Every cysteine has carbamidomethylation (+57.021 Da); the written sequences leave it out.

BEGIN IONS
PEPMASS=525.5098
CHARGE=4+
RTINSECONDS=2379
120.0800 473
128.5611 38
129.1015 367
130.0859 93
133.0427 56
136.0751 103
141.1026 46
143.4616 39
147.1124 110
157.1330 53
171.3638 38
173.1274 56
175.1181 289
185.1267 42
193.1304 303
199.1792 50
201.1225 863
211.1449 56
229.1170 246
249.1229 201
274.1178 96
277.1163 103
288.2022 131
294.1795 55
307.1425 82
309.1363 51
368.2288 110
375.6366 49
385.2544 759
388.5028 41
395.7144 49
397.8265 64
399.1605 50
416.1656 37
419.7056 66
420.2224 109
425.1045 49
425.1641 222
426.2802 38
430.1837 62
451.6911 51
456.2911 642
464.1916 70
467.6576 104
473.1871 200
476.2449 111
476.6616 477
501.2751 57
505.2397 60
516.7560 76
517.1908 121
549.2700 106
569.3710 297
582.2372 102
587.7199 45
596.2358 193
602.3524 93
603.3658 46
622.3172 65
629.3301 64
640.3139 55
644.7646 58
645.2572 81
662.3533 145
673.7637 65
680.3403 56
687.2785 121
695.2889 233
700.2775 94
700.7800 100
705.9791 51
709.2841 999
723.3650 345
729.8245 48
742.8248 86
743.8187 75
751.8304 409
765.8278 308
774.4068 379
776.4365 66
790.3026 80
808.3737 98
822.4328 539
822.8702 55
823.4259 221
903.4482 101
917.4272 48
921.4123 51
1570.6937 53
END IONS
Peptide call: GAHTVTTQNNEPELLAPLR and a calcium ion in place of two protons (+37.947 Da), position not fixed by the fragments (40%)
Observed mass: 2098.010 Da
Peak annotations: 175.1181 -> y1, 193.1304 -> y3++, 288.2022 -> y2, 368.2288 -> y3-NH3, 385.2544 -> y3, 456.2911 -> y4, 569.3710 -> y5, 587.7199 -> b11-NH3++, 596.2358 -> b11++, 644.7646 -> b12++, 700.2775 -> b13-H2O++, 700.7800 -> b13-H2O++ iso1, 709.2841 -> b13++, 765.8278 -> b14++

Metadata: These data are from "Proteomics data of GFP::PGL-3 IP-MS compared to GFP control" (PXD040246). Organism(s): Caenorhabditis elegans. Recorded for this sample: material: embryos; treatment: heat stress (26 °C); extract: GFP-Trap immunoprecipitation. The proteins underwent trypsin digestion. Fragmentation: HCD; instrument: Orbitrap Exploris 480.